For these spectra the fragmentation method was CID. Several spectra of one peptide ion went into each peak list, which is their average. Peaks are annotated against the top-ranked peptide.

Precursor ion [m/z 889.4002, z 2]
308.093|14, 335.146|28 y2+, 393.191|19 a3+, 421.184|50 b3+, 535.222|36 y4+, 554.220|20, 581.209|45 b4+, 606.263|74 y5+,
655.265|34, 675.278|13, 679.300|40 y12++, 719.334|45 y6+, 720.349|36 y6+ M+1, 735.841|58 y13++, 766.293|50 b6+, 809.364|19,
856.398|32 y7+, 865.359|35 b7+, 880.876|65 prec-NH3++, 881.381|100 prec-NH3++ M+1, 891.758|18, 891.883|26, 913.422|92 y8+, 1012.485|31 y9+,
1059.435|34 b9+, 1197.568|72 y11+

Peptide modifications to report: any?
Yes, the peptide carries carbamidomethylation on C1, carbamidomethylation on C4 and carbamidomethylation on C14.

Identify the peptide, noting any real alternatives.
{"C[Carbamidomethyl]FLC[Carbamidomethyl]GQVGHLAAEC[Carbamidomethyl]R": "99%"}

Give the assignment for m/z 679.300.
You are looking at y12++ at m/z 679.300, which corresponds to the last 12 residues (CGQVGHLAAECR), charge 2+.

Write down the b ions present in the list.
b3, b4, b6, b7 and b9.